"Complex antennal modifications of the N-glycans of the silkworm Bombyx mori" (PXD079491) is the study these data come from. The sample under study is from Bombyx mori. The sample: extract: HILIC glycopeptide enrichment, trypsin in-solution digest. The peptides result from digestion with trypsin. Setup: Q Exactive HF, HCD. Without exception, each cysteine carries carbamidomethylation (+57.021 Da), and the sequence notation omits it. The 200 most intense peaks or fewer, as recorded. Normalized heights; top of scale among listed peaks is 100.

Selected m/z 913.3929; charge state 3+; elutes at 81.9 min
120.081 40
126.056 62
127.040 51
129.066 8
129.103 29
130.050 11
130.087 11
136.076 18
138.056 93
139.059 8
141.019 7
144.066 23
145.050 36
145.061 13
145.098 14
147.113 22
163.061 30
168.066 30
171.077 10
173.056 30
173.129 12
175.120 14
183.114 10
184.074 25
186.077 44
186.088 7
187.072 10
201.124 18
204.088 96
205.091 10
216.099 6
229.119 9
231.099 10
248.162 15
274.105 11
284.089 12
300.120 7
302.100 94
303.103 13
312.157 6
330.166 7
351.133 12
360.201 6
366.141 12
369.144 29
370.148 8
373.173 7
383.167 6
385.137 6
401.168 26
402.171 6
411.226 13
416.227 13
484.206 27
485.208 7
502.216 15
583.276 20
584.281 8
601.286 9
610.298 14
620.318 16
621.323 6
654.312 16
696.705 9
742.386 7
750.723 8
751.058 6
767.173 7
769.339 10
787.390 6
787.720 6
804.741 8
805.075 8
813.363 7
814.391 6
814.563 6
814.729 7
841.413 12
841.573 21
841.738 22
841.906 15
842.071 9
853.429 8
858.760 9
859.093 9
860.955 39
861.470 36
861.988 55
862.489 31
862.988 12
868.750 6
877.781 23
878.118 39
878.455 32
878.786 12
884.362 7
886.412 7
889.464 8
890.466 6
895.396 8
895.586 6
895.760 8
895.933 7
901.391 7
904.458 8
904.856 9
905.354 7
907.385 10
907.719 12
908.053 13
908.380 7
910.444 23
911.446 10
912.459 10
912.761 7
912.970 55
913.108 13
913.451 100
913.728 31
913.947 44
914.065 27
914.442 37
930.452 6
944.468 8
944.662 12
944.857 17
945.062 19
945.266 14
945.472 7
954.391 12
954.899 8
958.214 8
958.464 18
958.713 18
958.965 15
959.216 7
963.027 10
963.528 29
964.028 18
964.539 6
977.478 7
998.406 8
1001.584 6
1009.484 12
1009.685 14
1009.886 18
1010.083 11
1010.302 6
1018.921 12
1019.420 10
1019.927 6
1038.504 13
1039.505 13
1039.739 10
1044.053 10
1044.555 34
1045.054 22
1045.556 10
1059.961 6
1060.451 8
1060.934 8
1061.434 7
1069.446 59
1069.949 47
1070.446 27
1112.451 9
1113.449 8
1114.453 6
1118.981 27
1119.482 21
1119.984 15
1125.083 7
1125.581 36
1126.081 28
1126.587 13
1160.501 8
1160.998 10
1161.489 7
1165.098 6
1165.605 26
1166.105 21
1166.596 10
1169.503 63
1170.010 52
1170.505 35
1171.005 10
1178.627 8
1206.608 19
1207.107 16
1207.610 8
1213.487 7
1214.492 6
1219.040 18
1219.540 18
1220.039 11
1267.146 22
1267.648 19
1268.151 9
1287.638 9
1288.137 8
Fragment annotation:
| m/z | ion |
|---|---|
| 147.113 | y1 |
| 248.162 | y2 |
| 411.226 | y3 |
| 654.312 | y6 |
| 769.339 | y7 |
| 884.362 | y8 |
| 998.406 | y9 |
| 1112.451 | y10 |
| 1018.921 | y18 2+ |
| 1069.446 | y19 2+ |
| 1118.981 | y20 2+ |
| 1169.503 | y21 2+ |
| 1219.040 | y22 2+ |
| 173.056 | b2 |
| 302.100 | b3 |
| 401.168 | b4 |
| 502.216 | b5 |
| 601.286 | b6 |
| 930.452 | b9 |
| 129.103 | y1-H2O |
| 130.087 | y1-NH3 |
| 1060.934 | y19-NH3 2+ |
| 1160.501 | y21-H2O 2+ |
| 284.089 | b3-H2O |
| 484.206 | b5-H2O |
| 583.276 | b6-H2O |
| 813.363 | b8-H2O |
| 145.061 | a2 |
| 274.105 | a3 |
| 373.173 | a4 |
| 907.385 | precursor-H2O 3+ |
| 312.157 | internal EVT-H2O |
| 330.166 | internal EVT |
| 136.076 | immonium Y |
| 303.103 | b3 iso1 |
| 402.171 | b4 iso1 |
| 485.208 | b5-H2O iso1 |
| 584.281 | b6-H2O iso1 |
| 907.719 | precursor-H2O 3+ iso1 |
| 908.053 | precursor-H2O 3+ iso2 |
| 908.380 | precursor-H2O 3+ iso3 |
| 1019.420 | y18 2+ iso1 |
| 1019.927 | y18 2+ iso2 |
| 1061.434 | y19-NH3 2+ iso1 |
| 1069.949 | y19 2+ iso1 |
| 1070.446 | y19 2+ iso2 |
| 1113.449 | y10 iso1 |
| 1114.453 | y10 iso2 |
| 1119.482 | y20 2+ iso1 |
| 1119.984 | y20 2+ iso2 |
| 1160.998 | y21-H2O 2+ iso1 |
| 1170.010 | y21 2+ iso1 |
| 1170.505 | y21 2+ iso2 |
| 1171.005 | y21 2+ iso3 |
| 1219.540 | y22 2+ iso1 |
| 1220.039 | y22 2+ iso2 |
Best candidate: DGEVTVTEVEQTNTTNNDDGGEYTK + a sodium ion in place of a proton (+21.982 Da) (site open) (prob. 90%)
Species: Bombyx mori; Observed mass: 2737.157 Da